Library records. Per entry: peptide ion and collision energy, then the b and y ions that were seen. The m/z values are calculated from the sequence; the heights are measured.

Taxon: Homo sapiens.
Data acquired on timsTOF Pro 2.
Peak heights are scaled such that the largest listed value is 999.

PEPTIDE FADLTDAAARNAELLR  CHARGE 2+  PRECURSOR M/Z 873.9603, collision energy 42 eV
334.140	373	b3
401.287	919	y3
601.367	146	y5
663.298	280	b6
715.410	533	y6
805.373	799	b8
1032.511	599	b10
1346.634	999	b13

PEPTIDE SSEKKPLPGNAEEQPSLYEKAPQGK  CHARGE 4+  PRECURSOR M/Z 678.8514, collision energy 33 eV
385.724	630	b7 2+
429.246	348	y4
460.745	601	y8 2+
462.761	463	b9 2+
500.283	470	y5
517.287	999	y9 2+
519.783	543	b10 2+
555.301	673	b11 2+
560.304	405	b5
609.330	470	y11 2+
619.822	442	b12 2+
628.378	456	y6
657.357	166	b6
684.344	644	b13 2+
737.880	319	y13 2+
748.373	977	b14 2+
757.420	319	y7
770.441	427	b7
802.402	622	y14 2+
837.920	492	y15 2+
840.415	456	b16 2+
894.942	478	y16 2+
896.957	362	b17 2+
920.484	188	y8
923.453	434	y17 2+
924.515	304	b9
971.979	572	y18 2+
1033.568	224	y9
1038.558	470	b10
1043.010	326	b19 2+
1109.595	456	b11
1120.600	420	y10
1217.652	239	y11
1238.638	268	b12

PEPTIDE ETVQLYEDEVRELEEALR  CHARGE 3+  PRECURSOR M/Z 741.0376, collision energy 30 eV
231.098	463	b2
288.203	139	y2
359.240	284	y3
458.225	516	b4
488.283	172	y4
508.280	146	y8 2+
571.309	457	b5
617.325	576	y5
622.336	490	y10 2+
734.372	522	b6
744.370	390	y12 2+
746.352	430	b12 2+
825.902	688	y13 2+
859.452	291	y7
882.444	695	y14 2+
931.936	443	b15 2+
946.473	569	y15 2+
996.008	999	y16 2+
1046.531	589	y17 2+
1206.552	331	b10

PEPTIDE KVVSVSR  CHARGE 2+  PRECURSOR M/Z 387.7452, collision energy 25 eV
228.171	65	b2
262.151	149	y2
327.239	105	b3
361.219	225	y3
414.271	162	b4
448.251	157	y4
547.320	999	y5
600.372	194	b6
646.388	486	y6

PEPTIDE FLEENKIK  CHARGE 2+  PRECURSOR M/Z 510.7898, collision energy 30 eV
260.197	137	y2
261.160	144	b2
388.292	88	y3
390.202	232	b3
502.335	142	y4
519.245	99	b4
631.377	149	y5
633.288	128	b5
760.420	999	y6
761.383	128	b6
873.504	209	y7
874.467	133	b7

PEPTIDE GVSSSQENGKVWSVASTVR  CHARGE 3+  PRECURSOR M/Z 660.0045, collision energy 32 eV
375.235	378	y3
453.246	446	y8 2+
462.267	401	y4
533.304	446	y5
546.252	485	b6
595.338	226	y11 2+
632.373	378	y6
652.359	293	y12 2+
716.881	418	y13 2+
719.405	807	y7
780.910	248	y14 2+
802.389	271	b16 2+
824.426	243	y15 2+
867.942	954	y16 2+
902.447	282	b18 2+
905.484	367	y8
911.458	999	y17 2+
1004.552	220	y9
1073.522	299	b11
1132.647	254	y10
1189.669	412	y11

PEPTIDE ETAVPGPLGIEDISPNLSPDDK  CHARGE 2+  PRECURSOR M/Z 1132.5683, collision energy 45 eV
302.135	677	b3
401.203	865	b4
474.219	419	y4
555.277	381	b6
561.251	999	y5
674.336	226	y6
765.414	177	b8
822.436	183	b9
885.431	344	y8
935.520	204	b10
972.463	311	y9
1085.547	54	y10
1292.673	215	b13
1379.705	258	b14
1442.701	376	y13
1499.722	274	y14

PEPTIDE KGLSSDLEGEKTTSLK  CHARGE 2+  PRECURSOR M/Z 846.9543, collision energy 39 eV
448.277	805	y4
549.324	597	y5
677.419	333	y6
701.383	999	b7
830.425	916	b8
863.483	139	y8
1016.490	153	b10
1105.610	153	y10

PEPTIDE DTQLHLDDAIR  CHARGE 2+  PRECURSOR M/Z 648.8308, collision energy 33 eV
288.203	192	y2
345.140	255	b3
359.240	427	y3
458.225	220	b4
474.267	297	y4
589.294	392	y5
595.283	300	b5
702.378	762	y6
708.367	155	b6
823.394	120	b7
839.437	999	y7
938.421	50	b8
952.521	165	y8
1009.458	125	b9
1080.580	107	y9
1122.543	72	b10

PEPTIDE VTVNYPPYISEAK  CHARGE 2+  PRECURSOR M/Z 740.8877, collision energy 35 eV
218.150	69	y2
347.193	37	y3
414.235	122	b4
434.225	116	y4
547.309	37	y5
577.298	230	b5
674.351	40	b6
710.372	65	y6
771.404	39	b7
807.425	76	y7
904.477	999	y8
934.467	34	b8
1047.551	35	b9
1067.541	89	y9
1134.583	33	b10
1181.584	22	y10
1263.626	15	b11
1280.652	62	y11
1334.663	28	b12
1381.700	17	y12

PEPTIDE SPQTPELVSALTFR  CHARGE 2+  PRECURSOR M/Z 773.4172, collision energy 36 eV
313.151	251	b3
414.198	999	b4
423.235	227	y3
607.356	447	y5
694.388	147	y6
753.378	165	b7
793.457	141	y7
852.446	215	b8
1035.583	172	y9
1123.599	129	b11
1132.636	374	y10
1233.684	306	y11

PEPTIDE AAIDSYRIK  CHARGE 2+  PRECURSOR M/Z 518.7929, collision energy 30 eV
256.166	197	b3
416.298	25	y3
579.361	57	y4
666.393	229	y5
781.420	999	y6
890.473	62	b8
894.504	165	y7
965.541	62	y8